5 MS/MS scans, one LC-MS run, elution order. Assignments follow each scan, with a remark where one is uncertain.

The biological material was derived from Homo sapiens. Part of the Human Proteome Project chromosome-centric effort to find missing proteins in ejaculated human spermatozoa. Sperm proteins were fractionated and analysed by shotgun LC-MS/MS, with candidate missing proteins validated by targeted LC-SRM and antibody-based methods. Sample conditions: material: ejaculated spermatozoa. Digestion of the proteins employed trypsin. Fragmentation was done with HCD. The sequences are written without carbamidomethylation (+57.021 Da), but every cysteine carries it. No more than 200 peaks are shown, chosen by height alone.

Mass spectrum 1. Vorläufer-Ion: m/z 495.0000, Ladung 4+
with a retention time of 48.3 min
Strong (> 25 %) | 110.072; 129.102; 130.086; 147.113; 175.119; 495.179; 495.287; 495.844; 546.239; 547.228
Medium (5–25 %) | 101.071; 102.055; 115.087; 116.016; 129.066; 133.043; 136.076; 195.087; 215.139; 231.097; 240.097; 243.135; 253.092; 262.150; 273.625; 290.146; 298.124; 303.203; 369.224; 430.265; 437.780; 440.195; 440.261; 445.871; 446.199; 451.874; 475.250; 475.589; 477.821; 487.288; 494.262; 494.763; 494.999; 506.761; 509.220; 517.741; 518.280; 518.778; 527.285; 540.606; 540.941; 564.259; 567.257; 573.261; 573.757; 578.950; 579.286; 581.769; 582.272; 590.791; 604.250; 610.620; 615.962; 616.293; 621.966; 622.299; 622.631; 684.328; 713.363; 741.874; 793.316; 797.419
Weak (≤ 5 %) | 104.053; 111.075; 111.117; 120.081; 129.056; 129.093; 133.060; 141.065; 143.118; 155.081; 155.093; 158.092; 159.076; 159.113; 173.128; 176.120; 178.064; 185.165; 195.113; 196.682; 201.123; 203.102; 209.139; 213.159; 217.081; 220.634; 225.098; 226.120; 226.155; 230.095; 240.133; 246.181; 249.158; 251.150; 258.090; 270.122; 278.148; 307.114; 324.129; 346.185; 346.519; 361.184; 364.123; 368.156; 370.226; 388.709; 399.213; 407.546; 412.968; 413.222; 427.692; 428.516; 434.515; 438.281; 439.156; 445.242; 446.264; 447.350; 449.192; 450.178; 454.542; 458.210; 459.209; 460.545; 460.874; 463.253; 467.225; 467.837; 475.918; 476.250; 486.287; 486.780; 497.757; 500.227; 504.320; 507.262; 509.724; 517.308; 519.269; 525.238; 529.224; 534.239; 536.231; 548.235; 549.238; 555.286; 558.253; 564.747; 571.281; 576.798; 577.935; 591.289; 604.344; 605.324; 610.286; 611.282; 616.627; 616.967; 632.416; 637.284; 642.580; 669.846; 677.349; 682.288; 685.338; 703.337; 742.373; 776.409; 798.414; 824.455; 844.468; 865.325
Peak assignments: [(147.113, "y1"), (246.181, "y2"), (303.203, "y3"), (440.261, "y4"), (220.634, "y4(2+)"), (555.286, "y5"), (278.148, "y5(2+)"), (684.328, "y6"), (797.419, "y7"), (399.213, "y7(2+)"), (463.253, "y8(2+)"), (527.285, "y9(2+)"), (713.363, "y12(2+)"), (741.874, "y13(2+)"), (540.606, "y14(3+)"), (578.950, "y15(3+)"), (621.966, "y16(3+)"), (243.135, "b2"), (590.791, "b10(2+)"), (577.935, "b15(3+)"), (129.102, "y1-18"), (130.086, "y1-17"), (518.280, "y9-18(2+)"), (518.778, "y9-17(2+)"), (534.239, "b5-18"), (581.769, "b10-18(2+)"), (582.272, "b10-17(2+)"), (703.337, "b12-17(2+)"), (215.139, "a2"), (494.999, "precursor(4+)"), (324.129, "internal HGE"), (439.156, "internal EDHG"), (101.071, "Imm-Q"), (102.055, "Imm-E"), (110.072, "Imm-H"), (111.075, "Imm-H M+1"), (540.941, "y14(3+) M+1"), (579.286, "y15(3+) M+1"), (591.289, "b10(2+) M+1"), (622.299, "y16(3+) M+1"), (622.631, "y16(3+) M+2"), (742.373, "y13(2+) M+1")]
Leading candidate: LEDHGEKN(+0.98)QKLEDHGVK 0.55; LEDHGEKNQKLEDHGVK picked at isotope +1 0.30; LEDHGEKNQ(+0.98)KLEDHGVK 0.05
Protein's organism: Homo sapiens; Observed mass: 1975.971 Da

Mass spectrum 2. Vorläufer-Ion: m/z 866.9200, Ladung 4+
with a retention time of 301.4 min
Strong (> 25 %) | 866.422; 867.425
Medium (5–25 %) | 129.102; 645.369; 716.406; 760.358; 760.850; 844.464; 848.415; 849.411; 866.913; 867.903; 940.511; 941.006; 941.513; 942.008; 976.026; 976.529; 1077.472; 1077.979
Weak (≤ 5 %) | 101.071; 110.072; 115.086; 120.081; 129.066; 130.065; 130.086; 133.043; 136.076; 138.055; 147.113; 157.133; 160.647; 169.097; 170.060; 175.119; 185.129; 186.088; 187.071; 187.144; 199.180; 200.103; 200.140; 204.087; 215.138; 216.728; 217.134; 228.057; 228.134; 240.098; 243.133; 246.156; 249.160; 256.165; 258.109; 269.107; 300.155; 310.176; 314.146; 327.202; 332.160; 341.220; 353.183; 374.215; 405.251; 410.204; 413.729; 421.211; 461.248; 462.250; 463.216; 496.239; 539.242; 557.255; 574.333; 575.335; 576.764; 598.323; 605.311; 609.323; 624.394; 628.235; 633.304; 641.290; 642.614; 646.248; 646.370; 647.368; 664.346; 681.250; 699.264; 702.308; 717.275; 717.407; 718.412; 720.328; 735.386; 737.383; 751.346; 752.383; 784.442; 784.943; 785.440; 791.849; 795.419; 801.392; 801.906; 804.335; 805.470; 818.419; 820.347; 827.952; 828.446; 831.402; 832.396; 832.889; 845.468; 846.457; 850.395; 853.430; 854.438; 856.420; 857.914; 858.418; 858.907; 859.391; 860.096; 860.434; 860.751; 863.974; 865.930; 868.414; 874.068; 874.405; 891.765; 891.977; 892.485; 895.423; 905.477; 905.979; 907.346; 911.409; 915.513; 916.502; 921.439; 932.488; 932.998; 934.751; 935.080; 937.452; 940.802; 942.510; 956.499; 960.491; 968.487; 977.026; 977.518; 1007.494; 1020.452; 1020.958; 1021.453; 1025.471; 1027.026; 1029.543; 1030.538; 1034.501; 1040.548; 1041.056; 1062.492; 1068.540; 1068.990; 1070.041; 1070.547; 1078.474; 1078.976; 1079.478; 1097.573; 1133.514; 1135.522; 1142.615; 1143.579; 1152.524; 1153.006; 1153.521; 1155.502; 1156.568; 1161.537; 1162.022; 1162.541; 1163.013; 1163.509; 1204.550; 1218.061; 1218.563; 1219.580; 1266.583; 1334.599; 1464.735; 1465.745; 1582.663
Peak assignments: [(175.119, "y1"), (246.156, "y2"), (374.215, "y3"), (461.248, "y4"), (574.333, "y5"), (645.369, "y6"), (716.406, "y7"), (844.464, "y8"), (915.513, "y9"), (1029.543, "y10"), (1142.615, "y11"), (1156.568, "y22(2+)"), (405.251, "b3"), (664.346, "b5"), (735.386, "b6"), (895.423, "b7"), (1152.524, "b9"), (576.764, "b9(2+)"), (633.304, "b10(2+)"), (791.849, "b13(2+)"), (1020.452, "b17(2+)"), (1077.472, "b18(2+)"), (1161.537, "b20(2+)"), (1218.061, "b21(2+)"), (850.395, "b22(3+)"), (874.068, "b23(3+)"), (413.729, "y8-18(2+)"), (598.323, "y12-18(2+)"), (932.488, "y18-18(2+)"), (1153.006, "b20-17(2+)"), (1266.583, "b22-17(2+)"), (867.425, "a7"), (256.165, "internal AAL"), (314.146, "internal NAQ"), (101.071, "Imm-Q"), (133.043, "Imm-C(cam)"), (136.076, "Imm-Y"), (462.250, "y4 M+1"), (575.335, "y5 M+1"), (646.370, "y6 M+1"), (717.407, "y7 M+1"), (718.412, "y7 M+2"), (845.468, "y8 M+1"), (874.405, "b23(3+) M+1"), (1020.958, "b17(2+) M+1"), (1030.538, "y10 M+1"), (1077.979, "b18(2+) M+1"), (1078.474, "b18(2+) M+2"), (1078.976, "b18(2+) M+3"), (1153.521, "b9 M+1"), (1218.563, "b21(2+) M+1")]
Leading candidate: KIYCVACQELDSDVDKDNPALNAQAALSQAR picked at isotope +1 0.90
Share of listed intensity explained: 29%; Protein's organism: Homo sapiens; Observed mass: 3463.651 Da (M+1 peak)

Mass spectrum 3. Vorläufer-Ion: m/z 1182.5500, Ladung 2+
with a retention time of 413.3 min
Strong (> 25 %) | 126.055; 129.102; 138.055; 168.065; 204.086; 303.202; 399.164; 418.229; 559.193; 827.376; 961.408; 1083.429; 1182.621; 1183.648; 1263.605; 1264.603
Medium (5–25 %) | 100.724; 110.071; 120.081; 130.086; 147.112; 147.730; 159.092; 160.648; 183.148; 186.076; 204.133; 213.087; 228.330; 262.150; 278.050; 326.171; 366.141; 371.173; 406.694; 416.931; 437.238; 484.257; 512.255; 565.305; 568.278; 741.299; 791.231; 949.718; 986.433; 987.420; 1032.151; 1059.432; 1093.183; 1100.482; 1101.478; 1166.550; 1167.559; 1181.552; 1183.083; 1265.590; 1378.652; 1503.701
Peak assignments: [(147.112, "y1"), (204.133, "y2"), (303.202, "y3"), (418.229, "y4"), (565.305, "y5"), (827.376, "y7"), (1166.550, "y10"), (1263.605, "y11"), (326.171, "b3"), (512.255, "b4"), (986.433, "b8"), (1100.482, "b9"), (129.102, "y1-18"), (130.086, "y1-17"), (741.299, "b6-18"), (183.148, "a2"), (484.257, "a4"), (399.164, "internal PDW"), (437.238, "internal PPLE"), (559.193, "internal PDWC"), (568.278, "internal PPLEM"), (120.081, "Imm-F"), (159.092, "Imm-W"), (1101.478, "b9 M+1"), (1167.559, "y10 M+1"), (1264.603, "y11 M+1")]
Leading candidate: IPDWCSLNNPPLEMMFDVGK picked at isotope +1 0.90
Share of listed intensity explained: 49%; Protein's organism: Homo sapiens; Observed mass: 2363.085 Da (M+1 peak)

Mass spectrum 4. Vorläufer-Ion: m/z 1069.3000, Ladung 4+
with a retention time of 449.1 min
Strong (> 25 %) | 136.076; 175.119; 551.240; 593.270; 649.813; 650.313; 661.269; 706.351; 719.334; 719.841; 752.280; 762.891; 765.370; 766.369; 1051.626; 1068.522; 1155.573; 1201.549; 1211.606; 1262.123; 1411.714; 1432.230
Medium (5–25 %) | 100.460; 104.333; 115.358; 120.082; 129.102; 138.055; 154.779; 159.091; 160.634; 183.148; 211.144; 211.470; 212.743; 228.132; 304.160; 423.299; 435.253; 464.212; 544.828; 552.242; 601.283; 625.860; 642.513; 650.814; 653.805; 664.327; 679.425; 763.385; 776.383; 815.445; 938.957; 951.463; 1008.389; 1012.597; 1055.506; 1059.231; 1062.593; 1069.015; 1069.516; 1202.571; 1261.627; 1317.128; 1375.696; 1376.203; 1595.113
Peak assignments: [(175.119, "y1"), (464.212, "y4"), (551.240, "y5"), (664.327, "y6"), (765.370, "y7"), (951.463, "y9"), (1261.627, "y22(2+)"), (1201.549, "b11"), (601.283, "b11(2+)"), (649.813, "b12(2+)"), (1411.714, "b13"), (706.351, "b13(2+)"), (762.891, "b14(2+)"), (1375.696, "b24(2+)"), (1202.571, "y21-17(2+)"), (1317.128, "y23-17(2+)"), (183.148, "internal PI-28"), (211.144, "internal PI"), (228.132, "internal VQ"), (136.076, "Imm-Y"), (159.091, "Imm-W"), (552.242, "y5 M+1"), (650.313, "b12(2+) M+1"), (650.814, "b12(2+) M+2"), (766.369, "y7 M+1"), (1262.123, "y22(2+) M+1"), (1376.203, "b24(2+) M+1")]
Leading candidate: LAIIHCAGYSDPILVQTLWQDIIEKELSDSVTLSSSDR picked at isotope +1 0.90
Share of listed intensity explained: 49%; Protein's organism: Homo sapiens; Observed mass: 4273.171 Da (M+1 peak)

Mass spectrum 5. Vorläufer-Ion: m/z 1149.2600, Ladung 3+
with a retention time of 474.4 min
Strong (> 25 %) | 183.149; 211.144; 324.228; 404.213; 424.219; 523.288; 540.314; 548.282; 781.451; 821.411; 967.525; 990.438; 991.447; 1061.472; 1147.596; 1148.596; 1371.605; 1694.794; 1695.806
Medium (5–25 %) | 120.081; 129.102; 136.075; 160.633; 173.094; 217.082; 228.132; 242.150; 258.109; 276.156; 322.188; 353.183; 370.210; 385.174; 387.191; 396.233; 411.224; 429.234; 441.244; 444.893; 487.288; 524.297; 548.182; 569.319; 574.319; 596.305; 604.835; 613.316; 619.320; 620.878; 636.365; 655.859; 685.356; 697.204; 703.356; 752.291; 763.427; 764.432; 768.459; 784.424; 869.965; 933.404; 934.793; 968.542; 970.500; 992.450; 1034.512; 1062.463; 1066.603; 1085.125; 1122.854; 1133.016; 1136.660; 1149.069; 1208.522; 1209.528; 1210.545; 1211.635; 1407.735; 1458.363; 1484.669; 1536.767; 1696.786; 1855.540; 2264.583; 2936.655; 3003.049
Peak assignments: [(276.156, "y2"), (404.213, "y3"), (574.319, "y5"), (703.356, "y6"), (933.404, "y8"), (990.438, "y9"), (1061.472, "y10"), (1208.522, "y11"), (1371.605, "y12"), (1484.669, "y13"), (1694.794, "y15"), (242.150, "b2"), (370.210, "b3"), (441.244, "b4"), (540.314, "b5"), (781.451, "b7"), (967.525, "b8"), (1066.603, "b9"), (129.102, "y1-18"), (387.191, "y3-17"), (685.356, "y6-18"), (353.183, "b3-17"), (424.219, "b4-17"), (523.288, "b5-17"), (636.365, "b6-17"), (764.432, "b7-17"), (1407.735, "b13-17"), (183.149, "internal PI-28"), (211.144, "internal PI"), (217.082, "internal SE"), (228.132, "internal LN"), (258.109, "internal QE"), (324.228, "internal PIL"), (487.288, "internal PILY"), (120.081, "Imm-F"), (136.075, "Imm-Y"), (524.297, "b5-17 M+1"), (991.447, "y9 M+1"), (992.450, "y9 M+2"), (1209.528, "y11 M+1"), (1695.806, "y15 M+1")]
Leading candidate: QLQAVLQWVAASELNVPILYFAGDDEGIQEK picked at isotope +1 0.75; QLQAVLQWVAASELN(+0.98)VPILYFAGDDEGIQEK 0.15
Protein's organism: Homo sapiens; Observed mass: 3444.758 Da (M+1 peak)